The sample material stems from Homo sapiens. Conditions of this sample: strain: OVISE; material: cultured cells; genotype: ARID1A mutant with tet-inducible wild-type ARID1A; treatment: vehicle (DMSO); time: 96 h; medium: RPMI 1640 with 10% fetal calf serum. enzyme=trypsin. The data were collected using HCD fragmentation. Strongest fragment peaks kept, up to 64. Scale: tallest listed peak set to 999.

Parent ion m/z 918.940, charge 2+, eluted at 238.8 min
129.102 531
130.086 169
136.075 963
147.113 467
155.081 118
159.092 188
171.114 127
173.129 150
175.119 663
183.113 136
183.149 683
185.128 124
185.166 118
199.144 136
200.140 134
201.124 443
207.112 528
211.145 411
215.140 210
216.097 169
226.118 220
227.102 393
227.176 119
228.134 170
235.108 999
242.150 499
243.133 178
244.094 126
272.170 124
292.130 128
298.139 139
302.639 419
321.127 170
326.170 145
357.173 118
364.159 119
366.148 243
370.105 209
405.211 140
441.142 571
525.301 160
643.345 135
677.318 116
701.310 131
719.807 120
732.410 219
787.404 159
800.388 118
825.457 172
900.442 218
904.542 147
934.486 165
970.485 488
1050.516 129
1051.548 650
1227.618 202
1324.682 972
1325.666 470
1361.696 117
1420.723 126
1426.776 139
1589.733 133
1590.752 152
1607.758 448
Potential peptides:
1. SFMFPSAVAVVDEYFK, fairly high
PTMs: none | Chemical formula: C88H125N17O24S | Calculated monoisotopic mass: 1835.8804 Da | Matched intensity: 41% | Cleavages seen: 8 of 15 | Source protein: Zinc finger BED domain-containing protein 6 (ZBED6, P86452) | Protein's organism: Homo sapiens
Peak identities: 129.10 = y1-H2O; 130.09 = y1-NH3; 136.08 = imm Y; 147.11 = y1; 207.11 = a2; 235.11 = b2; 242.15 = int AVA; 366.15 = b3; 525.30 = int PSAVAV; 701.31 = y5; 800.39 = y6; 970.49 = y8; 1051.55 = y9-H2O; 1227.62 = y11; 1324.68 = y12